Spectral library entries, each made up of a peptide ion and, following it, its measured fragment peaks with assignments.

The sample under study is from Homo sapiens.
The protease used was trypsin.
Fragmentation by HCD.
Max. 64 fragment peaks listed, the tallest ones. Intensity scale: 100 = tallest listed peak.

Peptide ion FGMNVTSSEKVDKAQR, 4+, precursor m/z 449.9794
101.072 6 immonium Q
102.055 12 immonium E
103.055 6
104.053 11 immonium M
110.072 20
113.072 17
115.087 3
116.071 3
120.081 100 immonium F
127.087 2
129.066 3
129.103 73
130.087 11
136.076 13
141.066 7
141.103 3
143.118 13
147.113 7
157.097 2
157.133 3
158.092 3 y1-NH3
159.077 2
159.113 2
161.075 3
169.097 6
171.076 8
173.128 8 int(VT-CO)
175.119 24 y1
177.103 6 a2
183.149 4
186.088 3
186.124 13 int(NV-CO)
191.633 5
200.139 2 int(KA)
201.086 2
201.124 6 int(VT)
205.097 3 b2
208.954 3
209.091 2
210.951 2
214.120 3 int(NV)
217.081 2 int(SE)
240.134 11
240.157 3
246.090 3 int(MN)
254.154 2
258.107 3
314.145 3
374.216 7 y3
405.158 2
422.753 8 y7++
502.310 17 y4
511.774 2
530.792 2 y9++
574.306 11 y10++
600.308 3 y5-NH3
617.341 13 y5
618.335 3
624.831 12 y11++
627.291 3
663.364 2
716.405 15 y6
844.495 9 y7
1022.538 2
Assignment confidence: 0.99

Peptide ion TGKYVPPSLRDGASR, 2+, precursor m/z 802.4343
129.104 29
175.121 20 y1
186.125 8 int(GK)
269.163 2 b3-H2O
287.174 20 b3
373.180 2
386.242 7
390.213 100 y4
422.243 4 a4
432.227 14 b4-H2O
450.239 46 b4
476.256 4
505.238 7 y5
519.779 16 y10-NH3++
521.318 12
528.288 54 y10++
531.296 7 b5-H2O
549.309 63 b5
577.823 8 y11++
658.300 2
659.357 7 y12++
666.367 4 int(PPSLRD)
723.403 4 y13++
727.393 4
727.905 3
738.386 17
738.892 22
749.379 2
771.360 25
772.424 2
774.430 3 y7
778.911 3
780.427 43
784.427 3
784.927 9
787.440 7
793.436 68 precursor-H2O++
793.932 96 precursor-NH3++
881.452 2
899.467 14
941.486 8 y9-NH3
958.506 6 y9
959.523 2
995.534 11
1013.543 6
1020.533 3
1037.557 16 y10-H2O
1038.543 76 y10-NH3
1055.566 53 y10
1137.616 8 y11-NH3
1142.681 3
1154.644 4 y11
1155.626 3
1170.635 3
1197.656 3
1214.667 63 b11
1300.675 4 y12-NH3
1317.701 3 y12
1411.752 4 b14-H2O
1412.731 4 b14-NH3
1429.748 4 b14
1430.779 7
1447.774 7
1448.757 7
Assignment confidence: 0.99

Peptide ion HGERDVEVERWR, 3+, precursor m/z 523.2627
70.066 83
72.081 45 immonium V
74.061 8
84.045 12 immonium E-H2O
84.081 10
86.097 77
87.055 6
88.106 6
90.095 11
101.071 7
102.055 13 immonium E
104.053 7
110.071 77 immonium H
112.087 8 immonium R-NH3
120.080 11
124.038 5
129.102 18
133.127 14
136.075 15
137.103 5
137.115 20
141.102 9
155.127 8
169.097 6
173.127 5
175.118 22 y1
181.139 9
183.148 14
185.126 6
195.088 8 b2
201.122 7
211.143 13
244.164 8
259.152 18 y3++
301.128 7
373.207 40 y5++
407.232 6
412.187 7 b7++
439.751 8
466.269 11
467.269 23
467.776 28
468.279 39
471.226 8
478.261 6 y7-H2O++
487.262 50 y7++
502.865 6
503.253 20
508.254 6
509.253 12
512.246 9
516.913 6
517.254 16 precursor-H2O+++
517.585 100 precursor-NH3+++
544.772 5 y8++
595.254 17 b5
604.067 5
604.310 11
617.917 8
618.114 10
618.310 6
706.330 5
706.834 9
707.349 12 y11-NH3++
Assignment confidence: 0.98